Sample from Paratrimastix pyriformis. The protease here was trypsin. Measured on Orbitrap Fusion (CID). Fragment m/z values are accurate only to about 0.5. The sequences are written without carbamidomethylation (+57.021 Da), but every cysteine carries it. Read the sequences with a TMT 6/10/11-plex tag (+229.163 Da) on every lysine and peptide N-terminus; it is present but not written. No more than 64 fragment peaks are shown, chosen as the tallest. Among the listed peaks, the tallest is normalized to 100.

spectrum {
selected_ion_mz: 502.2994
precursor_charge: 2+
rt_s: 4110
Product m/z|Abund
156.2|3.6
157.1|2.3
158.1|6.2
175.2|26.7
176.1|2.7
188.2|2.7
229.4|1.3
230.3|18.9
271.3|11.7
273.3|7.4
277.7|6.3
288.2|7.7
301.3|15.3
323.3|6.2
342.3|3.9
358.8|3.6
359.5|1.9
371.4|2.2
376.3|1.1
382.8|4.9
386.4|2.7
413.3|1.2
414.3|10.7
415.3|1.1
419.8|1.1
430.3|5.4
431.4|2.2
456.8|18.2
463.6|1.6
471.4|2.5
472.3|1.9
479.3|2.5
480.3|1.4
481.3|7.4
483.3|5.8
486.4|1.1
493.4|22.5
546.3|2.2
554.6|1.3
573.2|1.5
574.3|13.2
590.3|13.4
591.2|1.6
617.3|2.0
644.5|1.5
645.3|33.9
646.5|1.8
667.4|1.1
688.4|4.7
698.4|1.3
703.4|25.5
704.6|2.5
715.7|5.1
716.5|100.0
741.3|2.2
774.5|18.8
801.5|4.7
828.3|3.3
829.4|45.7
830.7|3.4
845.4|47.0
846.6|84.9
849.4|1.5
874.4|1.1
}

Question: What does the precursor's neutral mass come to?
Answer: Neutral mass = 2 × (m/z − 1.00728) = 1002.584 Da.

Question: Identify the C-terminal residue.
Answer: It is arginine (R).

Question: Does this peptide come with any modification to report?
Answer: No, there is none to report.

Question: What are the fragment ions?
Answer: y1 (175.2), y2 (288.2), y4 (430.3), y5 (590.3), y6 (703.4), b1 (301.3), b2 (414.3), b3 (574.3), b4 (645.3), b5 (716.5), b6 (829.4), y1-NH3 (158.1), y2-NH3 (271.3), a1 (273.3), a2 (386.4), a3 (546.3), a4 (617.3), a5 (688.4), a6 (801.5), parent-H2O²⁺ (493.4), b2 iso1 (415.3), y5 iso1 (591.2), b4 iso1 (646.5), y6 iso1 (704.6)

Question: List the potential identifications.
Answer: ALCAALR
Match confidence: 99%
Other possibilities: none

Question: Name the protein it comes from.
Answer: glycine dehydrogenase (aminomethyl-transferring) (PAPYR_3126, A0ABQ8UMW0), residues 470 to 476 (other genes whose proteins hold it: 1).

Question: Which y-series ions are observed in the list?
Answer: y1, y2, y4, y5 and y6.